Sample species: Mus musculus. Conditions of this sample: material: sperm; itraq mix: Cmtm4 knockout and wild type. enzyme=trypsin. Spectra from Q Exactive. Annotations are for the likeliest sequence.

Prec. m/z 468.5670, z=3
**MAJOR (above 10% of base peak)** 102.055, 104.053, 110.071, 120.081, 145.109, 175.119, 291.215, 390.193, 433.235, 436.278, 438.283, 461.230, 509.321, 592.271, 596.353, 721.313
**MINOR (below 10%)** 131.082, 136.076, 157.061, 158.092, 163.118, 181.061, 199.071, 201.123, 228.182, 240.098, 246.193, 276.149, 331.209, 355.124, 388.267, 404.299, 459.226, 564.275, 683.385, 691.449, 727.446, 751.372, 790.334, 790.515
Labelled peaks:
- 291.215: y1 +K[iTRAQ4plex]
- 438.283: y2 +F
- 509.321: y3 +A
- 596.353: y4 +S
- 683.385: y5 +S
- 276.149: b1 +[iTRAQ4plex]-M
- 390.193: b2 +N
- 461.230: b3 +A
- 592.271: b4 +M
- 721.313: b5 +E
- 790.334: b6-H2O
- 433.235: a3
- 564.275: a4
- 102.055: imm(E)
- 104.053: imm(M)
- 120.081: imm(F)
- 145.109: cleaved tag
Rank 1: [iTRAQ4plex]-MNAMESSAFK[iTRAQ4plex], high, 99%
Modifications: an iTRAQ 4-plex tag on the N-terminus and an iTRAQ 4-plex tag on K10; Molecular formula: C54[13C]6H98N14[15N]2O18S2; Cleavages seen: 9 of 9; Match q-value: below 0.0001; Source protein: Serine/threonine-protein phosphatase with EF-hands 1 (Ppef1, O35655); Measured neutral mass: 1402.679 Da